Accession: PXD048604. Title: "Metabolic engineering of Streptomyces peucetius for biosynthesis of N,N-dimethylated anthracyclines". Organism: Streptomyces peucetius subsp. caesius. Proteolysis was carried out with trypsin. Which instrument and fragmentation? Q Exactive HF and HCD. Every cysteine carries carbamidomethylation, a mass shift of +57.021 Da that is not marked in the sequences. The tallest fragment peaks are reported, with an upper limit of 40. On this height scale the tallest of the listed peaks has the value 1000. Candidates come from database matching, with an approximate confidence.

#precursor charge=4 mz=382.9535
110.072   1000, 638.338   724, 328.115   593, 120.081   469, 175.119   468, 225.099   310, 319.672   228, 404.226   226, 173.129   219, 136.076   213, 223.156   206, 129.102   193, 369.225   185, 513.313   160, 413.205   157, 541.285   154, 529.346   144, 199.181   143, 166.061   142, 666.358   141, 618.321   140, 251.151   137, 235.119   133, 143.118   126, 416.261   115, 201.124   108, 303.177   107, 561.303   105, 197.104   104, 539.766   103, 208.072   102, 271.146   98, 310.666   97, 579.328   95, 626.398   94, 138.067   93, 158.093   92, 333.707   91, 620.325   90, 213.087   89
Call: LLSHPDDIPHTQR
Certainty: secure, 99%
Modified residues: none; Formula: C66H105N21O21; Matched intensity: 62%; Bond coverage: 6 of 12; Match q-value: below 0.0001; Precursor neutral mass: 1527.785 Da
Explained peaks: {"175.12": "y1", "303.18": "y2", "404.23": "y3", "541.29": "y4", "271.15": "y4(2+)", "638.34": "y5", "319.67": "y5(2+)", "539.77": "y9(2+)", "158.09": "y1-NH3", "620.33": "y5-H2O", "310.67": "y5-H2O(2+)", "199.18": "a2", "173.13": "int(LS-CO)", "197.10": "int(SH-CO)", "201.12": "int(LS)", "213.09": "int(PD)", "225.10": "int(SH)", "235.12": "int(HP)", "328.12": "int(PDD)", "110.07": "Imm-H"}